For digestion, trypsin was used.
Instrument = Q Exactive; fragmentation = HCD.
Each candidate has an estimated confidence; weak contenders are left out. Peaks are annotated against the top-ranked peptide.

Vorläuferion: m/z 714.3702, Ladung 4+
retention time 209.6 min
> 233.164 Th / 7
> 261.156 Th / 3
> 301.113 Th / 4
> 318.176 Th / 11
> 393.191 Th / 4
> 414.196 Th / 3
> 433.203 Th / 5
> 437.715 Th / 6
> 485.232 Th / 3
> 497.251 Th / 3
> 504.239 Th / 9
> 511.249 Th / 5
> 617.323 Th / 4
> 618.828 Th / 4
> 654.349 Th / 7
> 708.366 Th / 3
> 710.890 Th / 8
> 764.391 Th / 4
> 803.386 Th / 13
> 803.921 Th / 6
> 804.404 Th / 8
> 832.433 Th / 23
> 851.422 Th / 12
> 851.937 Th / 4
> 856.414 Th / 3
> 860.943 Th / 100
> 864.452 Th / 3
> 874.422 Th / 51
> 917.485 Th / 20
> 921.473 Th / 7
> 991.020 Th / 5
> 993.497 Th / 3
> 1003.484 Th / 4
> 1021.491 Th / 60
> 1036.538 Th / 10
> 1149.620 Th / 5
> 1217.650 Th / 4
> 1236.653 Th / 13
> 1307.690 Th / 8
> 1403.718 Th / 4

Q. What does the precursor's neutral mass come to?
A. The m/z less the proton mass (1.00728), all multiplied by 4, is 2853.452 Da.

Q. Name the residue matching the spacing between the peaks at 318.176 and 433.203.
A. Measured gap 115.027 versus residue mass 115.027: a match to aspartate (D).

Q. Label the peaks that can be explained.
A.
y2 +NK	261.156
y3 +G	318.176
y4 +D	433.203
y5 +A	504.239
y6 +I	617.323
y7 +F	764.391
y8 +S	851.422
y9 +K[+57.0215]	1036.538
y10 +L	1149.620
y11 +S	1236.653
y11^2	618.828
y12 +A	1307.690
y12^2	654.349
y13^2 +L	710.890
y15^2 +GE	803.921
y16^2 +G	832.433
y17^2 +G	860.943
y18^2 +I	917.485
y19^2 +F	991.020
b9	803.386
b10 +A	874.422
b10^2	437.715
b11 +F	1021.491
b11^2	511.249
y17-H2O^2	851.937
b9-H2O^2	393.191
b10-H2O	856.414
b11-H2O	1003.484
a11	993.497
GGGE internal	301.113

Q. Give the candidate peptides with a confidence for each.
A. KAVSADSSGAFIGGGELASLK[+57.0215]SFIADGNK
Confidence in the match: good, 90%
Runners-up: none

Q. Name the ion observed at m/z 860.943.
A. The m/z 860.943 peak is y17^2, meaning the last 17 residues (GGGELASLKSFIADGNK), charge 2+.